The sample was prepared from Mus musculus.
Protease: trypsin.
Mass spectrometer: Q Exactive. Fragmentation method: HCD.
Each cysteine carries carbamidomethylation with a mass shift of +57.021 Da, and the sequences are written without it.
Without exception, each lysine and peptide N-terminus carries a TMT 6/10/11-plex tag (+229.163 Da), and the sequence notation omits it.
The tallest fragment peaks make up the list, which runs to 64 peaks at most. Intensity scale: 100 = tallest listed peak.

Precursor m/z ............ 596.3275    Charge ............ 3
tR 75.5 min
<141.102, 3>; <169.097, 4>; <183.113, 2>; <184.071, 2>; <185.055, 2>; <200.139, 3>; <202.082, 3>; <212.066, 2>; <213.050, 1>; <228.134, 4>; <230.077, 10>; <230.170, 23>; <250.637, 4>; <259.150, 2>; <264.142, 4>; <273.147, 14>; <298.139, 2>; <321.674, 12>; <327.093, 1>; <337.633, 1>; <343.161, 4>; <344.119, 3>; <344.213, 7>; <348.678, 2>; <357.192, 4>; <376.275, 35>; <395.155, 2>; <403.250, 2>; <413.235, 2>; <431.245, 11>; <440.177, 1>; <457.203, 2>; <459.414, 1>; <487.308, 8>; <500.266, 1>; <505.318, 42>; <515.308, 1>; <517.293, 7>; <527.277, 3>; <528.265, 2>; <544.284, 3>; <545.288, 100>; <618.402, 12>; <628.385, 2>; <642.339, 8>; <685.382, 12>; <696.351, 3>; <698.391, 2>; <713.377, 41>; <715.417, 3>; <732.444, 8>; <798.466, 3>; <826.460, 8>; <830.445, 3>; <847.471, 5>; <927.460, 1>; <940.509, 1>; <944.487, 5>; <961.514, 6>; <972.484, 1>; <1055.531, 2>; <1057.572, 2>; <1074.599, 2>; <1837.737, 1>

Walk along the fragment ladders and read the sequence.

Precursor m/z 596.3275 at 3+ works out to 1785.961 Da neutral mass.

y series, read from the C-terminus, beginning at water plus a proton (19.018):
y1 376.275: +357.257 = K(+229.16)
y2 505.318: +129.043 = E
y3 618.402: +113.084 = L/I
y4 732.444: +114.042 = N
y5 847.471: +115.027 = D
y6 961.514: +114.043 = N
y7 1074.599: +113.085 = L/I
From the last y ion to the whole peptide (MH+): 712.37 = a gap (residues unknown)

b series (read from the N-terminus; start 1.007, a proton):
b1 344.213: +343.206 = N with the terminal +229.16
b2 431.245: +87.032 = S
b3 545.288: +114.043 = N
b4 642.339: +97.051 = P
b5 713.377: +71.038 = A
b6 826.460: +113.083 = L/I
b7 940.509: +114.049 = N
b8 1055.531: +115.022 = D

The sequence assigned to this spectrum is NSNPALNDNLEK, and its computed mass is 1785.963 Da. The masses do not tell L from I, so that choice is not read from the ladders.

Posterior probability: 0.99
Fragment assignments: {"b3": 545.29, "y2": 505.32, "b5": 713.38, "y1": 376.28, "intact tag": 230.17, "a5": 685.38, "y3": 618.40, "b2": 431.25, "internal-ND": 230.08, "y4": 732.44, "y2-H2O": 487.31, "b6": 826.46, "b4": 642.34, "a3": 517.29, "b1": 344.21, "y6": 961.51, "y5": 847.47, "y6-NH3": 944.49, "internal-PA": 169.10, "internal-LN": 228.13, "internal-LND": 343.16, "y4-NH3": 715.42, "internal-PA-CO": 141.10, "y5-NH3": 830.45, "b3-H2O": 527.28, "b5-NH3": 696.35, "a6": 798.47, "internal-LN-CO": 200.14, "internal-SN": 202.08, "internal-NDN": 344.12, "b3-NH3": 528.27, "y7-NH3": 1057.57, "y7": 1074.60, "a2": 403.25, "b2-H2O": 413.24, "internal-LNDN": 457.20, "b8": 1055.53, "internal-SN-H2O": 184.07, "b7": 940.51}